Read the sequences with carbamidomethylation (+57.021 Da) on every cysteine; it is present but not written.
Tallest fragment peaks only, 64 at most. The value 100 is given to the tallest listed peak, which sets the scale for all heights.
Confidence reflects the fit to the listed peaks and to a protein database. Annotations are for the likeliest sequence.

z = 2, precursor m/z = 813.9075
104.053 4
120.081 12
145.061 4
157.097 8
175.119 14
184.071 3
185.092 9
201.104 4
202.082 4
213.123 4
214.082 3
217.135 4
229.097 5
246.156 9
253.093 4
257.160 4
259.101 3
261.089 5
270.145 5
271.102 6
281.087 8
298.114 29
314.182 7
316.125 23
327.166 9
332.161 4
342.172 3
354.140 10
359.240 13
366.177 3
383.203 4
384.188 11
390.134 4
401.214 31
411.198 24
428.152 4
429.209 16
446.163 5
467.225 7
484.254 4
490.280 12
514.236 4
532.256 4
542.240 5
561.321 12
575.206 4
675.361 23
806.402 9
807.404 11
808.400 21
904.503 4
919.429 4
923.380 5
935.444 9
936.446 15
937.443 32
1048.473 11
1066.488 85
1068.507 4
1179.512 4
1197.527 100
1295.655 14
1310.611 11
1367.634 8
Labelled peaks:
- y8, 904.50
- y11 +PMY, 1295.66
- b2 +SP, 185.09
- b3 +F, 332.16
- b4 +P, 429.21
- b12, 1367.63
- b4-H2O, 411.20
- b5-H2O, 542.24
- a2, 157.10
- Imm-M, 104.05
- Imm-F, 120.08
Possible sequences: {"SPFPMYSETVDLIK": 0.90}
Modifications: none; Molecular formula: C75H115N15O23S; Share of listed intensity explained: 14%; Bonds covered: 5 of 13; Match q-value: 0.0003; Precursor neutral mass: 1625.800 Da

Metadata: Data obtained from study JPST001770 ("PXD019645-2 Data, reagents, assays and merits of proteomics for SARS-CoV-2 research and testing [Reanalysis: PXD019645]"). The protease used was trypsin. Source instrument: Orbitrap Fusion Lumos.